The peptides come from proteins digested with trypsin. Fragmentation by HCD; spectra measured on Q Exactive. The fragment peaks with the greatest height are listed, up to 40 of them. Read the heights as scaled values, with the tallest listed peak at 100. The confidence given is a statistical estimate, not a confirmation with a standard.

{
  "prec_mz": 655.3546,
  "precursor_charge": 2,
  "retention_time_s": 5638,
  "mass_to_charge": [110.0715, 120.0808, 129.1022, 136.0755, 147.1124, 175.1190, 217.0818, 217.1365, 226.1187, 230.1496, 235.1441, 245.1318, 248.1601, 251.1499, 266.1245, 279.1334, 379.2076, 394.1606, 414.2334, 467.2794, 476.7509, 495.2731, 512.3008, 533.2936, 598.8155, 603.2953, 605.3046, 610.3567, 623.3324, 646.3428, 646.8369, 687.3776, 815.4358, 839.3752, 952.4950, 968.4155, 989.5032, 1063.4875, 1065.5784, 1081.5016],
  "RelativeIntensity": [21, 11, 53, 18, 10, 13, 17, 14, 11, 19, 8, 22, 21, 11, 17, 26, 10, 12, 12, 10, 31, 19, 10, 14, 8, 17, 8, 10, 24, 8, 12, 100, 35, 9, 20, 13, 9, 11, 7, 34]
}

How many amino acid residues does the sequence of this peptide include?
Length: 12 residues.

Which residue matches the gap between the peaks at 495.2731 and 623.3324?
Gap 128.0593: glutamine (Q), residue mass 128.0586.

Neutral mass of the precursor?
1308.695 Da. Working: subtract the proton mass 1.00728 from the m/z, then multiply by 2.

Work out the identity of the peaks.
| m/z | ion |
|---|---|
| 110.07 | imm(H) |
| 175.12 | y1 |
| 217.14 | a2 |
| 226.12 | internal-QP |
| 245.13 | b2 |
| 251.15 | internal-IH |
| 266.12 | internal-HQ |
| 379.21 | internal-IHQ |
| 467.28 | a4 |
| 476.75 | y9 2+ |
| 495.27 | b4 |
| 533.29 | y10 2+ |
| 598.82 | y11 2+ |
| 623.33 | b5 |
| 646.84 | precursor-NH3 2+ |
| 687.38 | y7 |
| 815.44 | y8 |
| 952.50 | y9 |
| 1065.58 | y10 |

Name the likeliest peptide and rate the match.
IMIHQPLGGTSR
Estimated confidence: very strong